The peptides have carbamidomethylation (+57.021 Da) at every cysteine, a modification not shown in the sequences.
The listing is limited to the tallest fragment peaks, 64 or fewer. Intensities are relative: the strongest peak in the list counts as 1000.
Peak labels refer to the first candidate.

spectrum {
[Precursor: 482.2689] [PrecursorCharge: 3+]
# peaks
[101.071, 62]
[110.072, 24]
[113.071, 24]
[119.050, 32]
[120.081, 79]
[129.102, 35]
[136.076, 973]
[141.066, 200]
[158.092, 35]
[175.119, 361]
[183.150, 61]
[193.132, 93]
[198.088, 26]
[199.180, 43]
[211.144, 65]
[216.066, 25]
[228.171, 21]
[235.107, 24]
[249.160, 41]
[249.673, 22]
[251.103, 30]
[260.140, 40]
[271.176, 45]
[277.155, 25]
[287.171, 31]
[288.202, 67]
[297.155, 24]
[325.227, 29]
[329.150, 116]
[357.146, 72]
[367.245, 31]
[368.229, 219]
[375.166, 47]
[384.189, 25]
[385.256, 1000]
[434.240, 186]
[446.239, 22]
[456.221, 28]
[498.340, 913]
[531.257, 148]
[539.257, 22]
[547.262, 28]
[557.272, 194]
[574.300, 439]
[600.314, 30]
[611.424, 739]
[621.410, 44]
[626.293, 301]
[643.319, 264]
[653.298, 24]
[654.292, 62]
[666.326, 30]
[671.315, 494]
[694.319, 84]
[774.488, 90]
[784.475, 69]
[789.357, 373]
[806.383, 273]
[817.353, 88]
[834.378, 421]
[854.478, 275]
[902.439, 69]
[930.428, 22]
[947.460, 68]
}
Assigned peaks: y1 = 175.119; y2 = 288.202; y3 = 385.256; y3++ = 193.132; y4 = 498.340; y4++ = 249.673; b8 = 947.460; y1-NH3 = 158.092; y2-NH3 = 271.176; y3-H2O = 367.245; y3-NH3 = 368.229; internal IP-CO = 183.150; internal IP = 211.144; internal FS = 235.107; internal SY = 251.103; imm(H) = 110.072; imm(F) = 120.081; imm(Y) = 136.076
Plausible peptides:
1) LFSYDLAHIPLR (0.90)
Modifications: none | Chemical formula: C69H105N17O17 | Calculated mass: 1443.7874 Da | Bond coverage: 4 of 11 | Organism: Enterobacter cloacae | Precursor neutral mass: 1443.785 Da

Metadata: Organism of origin: Enterobacter cloacae. Conditions of this sample: strain: ATCC 23355; material: cell lysate; extract: streptavidin enrichment of click-labelled proteins. Protease for the digest: trypsin. The spectra were recorded on Q Exactive Plus. Fragment peaks have been charge-reduced to 1+ wherever their charge could be determined.